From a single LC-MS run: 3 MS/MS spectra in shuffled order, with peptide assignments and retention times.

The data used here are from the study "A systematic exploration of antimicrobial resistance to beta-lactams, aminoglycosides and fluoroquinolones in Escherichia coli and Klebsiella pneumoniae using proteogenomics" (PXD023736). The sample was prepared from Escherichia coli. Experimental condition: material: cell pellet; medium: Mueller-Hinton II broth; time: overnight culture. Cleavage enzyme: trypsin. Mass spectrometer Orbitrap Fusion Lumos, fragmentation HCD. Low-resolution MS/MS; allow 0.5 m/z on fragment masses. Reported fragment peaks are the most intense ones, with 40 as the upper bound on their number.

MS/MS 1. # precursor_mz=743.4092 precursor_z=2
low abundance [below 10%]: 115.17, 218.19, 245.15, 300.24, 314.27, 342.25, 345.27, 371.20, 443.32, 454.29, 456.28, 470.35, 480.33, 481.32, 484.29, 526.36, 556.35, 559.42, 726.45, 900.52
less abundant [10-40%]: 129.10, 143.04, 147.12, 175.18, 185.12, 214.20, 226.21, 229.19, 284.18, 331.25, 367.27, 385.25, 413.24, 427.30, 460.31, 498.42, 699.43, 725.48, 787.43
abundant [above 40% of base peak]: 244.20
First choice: AAAMANKELQTIPK - 99%
Interpreted peaks: 147.12 = y1; 244.20 = y2; 699.43 = y6; 143.04 = b2; 214.20 = b3; 345.27 = b4; 787.43 = b8; 900.52 = b9; 129.10 = y1-H2O; 226.21 = y2-H2O; 115.17 = a2
Eluted at 17.0 min

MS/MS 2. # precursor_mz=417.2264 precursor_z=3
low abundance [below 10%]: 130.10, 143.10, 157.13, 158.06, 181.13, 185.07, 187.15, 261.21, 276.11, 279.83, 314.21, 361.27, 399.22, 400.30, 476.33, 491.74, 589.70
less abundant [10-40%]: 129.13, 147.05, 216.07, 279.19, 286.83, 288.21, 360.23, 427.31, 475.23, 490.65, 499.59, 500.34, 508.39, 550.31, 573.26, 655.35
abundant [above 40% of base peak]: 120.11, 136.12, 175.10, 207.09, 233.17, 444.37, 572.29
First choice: AYQSQDIIRR - 99%
Interpreted peaks: 175.10 = y1; 279.19 = y4(2+); 508.39 = y8(2+); 589.70 = y9(2+); 157.13 = y1-H2O; 314.21 = y2-NH3; 427.31 = y3-NH3; 207.09 = a2; 444.37 = y3 or y7(2+); 136.12 = imm(Y)
Eluted at 11.0 min

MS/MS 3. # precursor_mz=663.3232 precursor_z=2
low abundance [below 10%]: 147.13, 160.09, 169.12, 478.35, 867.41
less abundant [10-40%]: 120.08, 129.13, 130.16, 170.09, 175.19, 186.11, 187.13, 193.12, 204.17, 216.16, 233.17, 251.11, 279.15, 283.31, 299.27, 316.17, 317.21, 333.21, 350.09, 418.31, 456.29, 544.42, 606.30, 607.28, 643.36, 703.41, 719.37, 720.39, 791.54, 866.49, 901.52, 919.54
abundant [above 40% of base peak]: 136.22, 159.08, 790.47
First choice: GYWESGDLTLGK - 99%
Interpreted peaks: 147.13 = y1; 204.17 = y2; 317.21 = y3; 418.31 = y4; 703.41 = y7; 790.47 = y8; 919.54 = y9; 129.13 = y1-H2O; 186.11 = y2-H2O; 299.27 = y3-H2O; 901.52 = y9-H2O; 193.12 = a2; 136.22 = imm(Y); 159.08 = imm(W); 791.54 = y8 13C
Eluted at 39.7 min